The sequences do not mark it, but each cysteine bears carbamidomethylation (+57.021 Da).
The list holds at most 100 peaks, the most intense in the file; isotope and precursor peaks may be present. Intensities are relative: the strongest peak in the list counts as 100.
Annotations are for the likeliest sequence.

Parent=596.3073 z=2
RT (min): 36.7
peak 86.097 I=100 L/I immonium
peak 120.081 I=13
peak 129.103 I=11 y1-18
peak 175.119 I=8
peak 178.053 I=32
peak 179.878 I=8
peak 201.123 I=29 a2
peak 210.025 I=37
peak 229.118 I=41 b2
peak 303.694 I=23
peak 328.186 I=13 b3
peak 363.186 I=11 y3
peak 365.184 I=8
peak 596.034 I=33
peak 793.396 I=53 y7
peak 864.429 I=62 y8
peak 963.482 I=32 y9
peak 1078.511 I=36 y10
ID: IDVASTIESEK
Probability: 99%
Runners-up: none in contention
Modifications: none
Mass error: -2.5 ppm
Intensity explained: 71%
Cleavages seen: 5 of 10
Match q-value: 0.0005
Precursor neutral mass: 1190.600 Da

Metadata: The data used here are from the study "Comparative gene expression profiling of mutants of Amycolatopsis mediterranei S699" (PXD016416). Biological source: Amycolatopsis mediterranei S699. Experimental condition: material: cells. Enzyme used for proteolysis: trypsin. Instrument used: Q Exactive.